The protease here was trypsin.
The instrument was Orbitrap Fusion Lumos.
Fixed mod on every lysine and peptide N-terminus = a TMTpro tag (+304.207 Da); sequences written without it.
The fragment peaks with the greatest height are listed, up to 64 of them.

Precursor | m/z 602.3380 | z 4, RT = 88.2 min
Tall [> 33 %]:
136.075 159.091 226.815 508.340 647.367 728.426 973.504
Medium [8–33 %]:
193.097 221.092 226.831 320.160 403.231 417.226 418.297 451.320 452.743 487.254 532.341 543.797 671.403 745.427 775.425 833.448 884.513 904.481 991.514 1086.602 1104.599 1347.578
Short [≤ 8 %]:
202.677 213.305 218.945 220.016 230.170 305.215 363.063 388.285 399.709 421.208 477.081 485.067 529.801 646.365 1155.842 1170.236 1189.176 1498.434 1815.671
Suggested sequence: INDWASIYGVVGVGYGK
Reliability: 0.95
Competing matches: none
Monoisotopic mass: 2405.3240 Da
Mass error: -0.5 ppm
Backbone bonds with an ion: 12 of 16
Neutral mass: 2405.323 Da
Marked peaks: imm(Y) at 136.075, imm(W) at 159.091, internal YG-28 at 193.097, internal YG at 221.092, intact tag at 305.215, internal YGV at 320.160, b1 at 418.297, internal SIYG at 421.208, y1 at 451.320, y2 at 508.340, b2 at 532.341, b3 at 647.367, y3 at 671.403, y4 at 728.426, b4 at 833.448, y6 at 884.513, b5 at 904.481, b6-18 at 973.504, b6 at 991.514, b7 at 1104.599